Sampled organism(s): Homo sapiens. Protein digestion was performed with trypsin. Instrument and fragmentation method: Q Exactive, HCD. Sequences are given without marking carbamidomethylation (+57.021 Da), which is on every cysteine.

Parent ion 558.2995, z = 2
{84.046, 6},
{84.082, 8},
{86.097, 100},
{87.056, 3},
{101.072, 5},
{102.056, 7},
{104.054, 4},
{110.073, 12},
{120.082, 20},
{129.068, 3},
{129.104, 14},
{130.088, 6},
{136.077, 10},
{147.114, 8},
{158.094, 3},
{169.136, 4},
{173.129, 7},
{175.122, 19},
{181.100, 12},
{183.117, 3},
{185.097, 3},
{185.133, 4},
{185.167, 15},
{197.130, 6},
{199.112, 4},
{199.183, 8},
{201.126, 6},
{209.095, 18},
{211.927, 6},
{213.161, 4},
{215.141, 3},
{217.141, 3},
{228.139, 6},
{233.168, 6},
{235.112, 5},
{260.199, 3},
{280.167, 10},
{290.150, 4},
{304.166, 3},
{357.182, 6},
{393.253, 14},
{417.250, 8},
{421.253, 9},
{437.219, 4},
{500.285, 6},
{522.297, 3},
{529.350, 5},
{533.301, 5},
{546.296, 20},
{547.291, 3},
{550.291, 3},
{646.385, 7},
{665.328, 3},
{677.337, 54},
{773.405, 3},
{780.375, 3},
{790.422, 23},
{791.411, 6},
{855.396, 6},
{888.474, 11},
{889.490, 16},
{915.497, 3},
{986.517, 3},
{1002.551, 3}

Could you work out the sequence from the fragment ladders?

The precursor at m/z 558.2995 with charge 2+ has a neutral mass of 1114.584 Da.

y series, C-terminal end first, starting from the mass of water plus a proton (19.018):
y1 175.122: +156.104 = R
y2 304.166: +129.044 = E
y3 417.250: +113.084 = L/I
y4 546.296: +129.046 = E
y5 677.337: +131.041 = M
y6 790.422: +113.085 = L/I
y7 889.490: +99.068 = V
Subtracting the last y ion from MH+: 226.10 = a gap that fits E + P (order open)

These singly charged ions give only part of the sequence: <226.10>VLMELER. Any L could be I.

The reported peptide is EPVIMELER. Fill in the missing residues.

EP accounts for the 226.10 gap (calc. 226.095).
Peptide mass: 1114.569 Da (calculated).

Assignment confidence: 99%
Peak identities:
imm. E-H2O 84.05
imm. L/I 86.10
a1 102.06
imm. M 104.05
y1-NH3 158.09
internal-PV-CO 169.14
y1 175.12
internal-VI-CO 185.17
internal-PV 197.13
a2 199.11
b2-H2O 209.10
internal-VI 213.16
y2 304.17
y3 417.25
b4-H2O 421.25
y4 546.30
y5 677.34
y6-NH3 773.41
y6 790.42
y7 889.49